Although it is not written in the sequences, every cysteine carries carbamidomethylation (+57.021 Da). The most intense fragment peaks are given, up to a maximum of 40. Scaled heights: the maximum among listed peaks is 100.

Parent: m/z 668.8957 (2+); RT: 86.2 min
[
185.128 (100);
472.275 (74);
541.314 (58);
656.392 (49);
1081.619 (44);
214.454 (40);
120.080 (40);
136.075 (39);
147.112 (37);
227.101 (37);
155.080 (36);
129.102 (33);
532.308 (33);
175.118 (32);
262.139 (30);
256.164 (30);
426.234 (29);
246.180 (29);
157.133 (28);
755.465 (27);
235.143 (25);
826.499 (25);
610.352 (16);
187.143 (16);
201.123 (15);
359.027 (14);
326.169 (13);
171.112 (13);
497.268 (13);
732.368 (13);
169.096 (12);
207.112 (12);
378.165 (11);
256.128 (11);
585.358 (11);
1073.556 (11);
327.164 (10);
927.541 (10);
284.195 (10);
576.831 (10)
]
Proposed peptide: IAAPGTAVALPEVK (confidence 0.99)
PTMs: none
Chemical formula: C61H105N15O18
Precursor mass error: +0.5 ppm
Share of listed intensity explained: 71%
Identified fragments:
mz,ion
185.128,b2
472.275,y4
541.314,y11++
656.392,y6
1081.619,y11
147.112,y1
227.101,internal PE
155.080,internal PG
129.102,y1-H2O
532.308,y11-H2O++
256.164,b3
426.234,internal PGTAV
246.180,y2
157.133,a2
755.465,y7
826.499,y8
326.169,internal PEV
171.112,internal AV
497.268,internal PGTAVA
169.096,internal AP
256.128,internal PGT
585.358,y5
327.164,internal APGT
927.541,y9
284.195,internal VAL
576.831,y12++

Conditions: Proteins were digested with trypsin. Instrument of acquisition: Q Exactive HF.